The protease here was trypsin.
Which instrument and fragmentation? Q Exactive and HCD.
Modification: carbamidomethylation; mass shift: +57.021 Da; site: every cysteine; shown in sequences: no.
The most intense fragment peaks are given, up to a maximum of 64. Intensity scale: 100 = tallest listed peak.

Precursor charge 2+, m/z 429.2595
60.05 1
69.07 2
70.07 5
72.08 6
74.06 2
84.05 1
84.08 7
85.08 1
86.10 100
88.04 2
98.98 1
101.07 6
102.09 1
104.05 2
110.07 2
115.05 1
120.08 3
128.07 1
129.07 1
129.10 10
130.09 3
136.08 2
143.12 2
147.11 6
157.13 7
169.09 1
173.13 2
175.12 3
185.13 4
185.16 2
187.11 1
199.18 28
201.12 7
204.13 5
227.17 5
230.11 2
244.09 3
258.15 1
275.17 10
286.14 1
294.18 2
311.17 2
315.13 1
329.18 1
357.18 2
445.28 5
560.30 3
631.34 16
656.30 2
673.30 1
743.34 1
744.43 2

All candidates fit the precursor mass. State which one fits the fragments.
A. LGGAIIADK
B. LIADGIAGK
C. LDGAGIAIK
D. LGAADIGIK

B = LIADGIAGK. Matching the b and y ions to the spectrum gives 2 for A, 8 for B, 4 for C and 2 for D.

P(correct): 0.99
Fragment matches:
  84.08 imm(K-NH3)
  86.10 imm(L/I)
  88.04 imm(D)
  101.07 internal AG-CO
  129.07 internal AG
  129.10 y(1)-H2O
  130.09 y(1)-NH3
  147.11 y(1)
  157.13 internal IA-CO
  185.13 internal IA
  187.11 y(2)-NH3
  199.18 a(2)
  204.13 y(2)
  227.17 b(2)
  244.09 internal ADG
  258.15 y(3)-NH3
  275.17 y(3)
  286.14 internal DGI
  357.18 internal IADG
  445.28 y(5)
  560.30 y(6)
  631.34 y(7)
  744.43 y(8)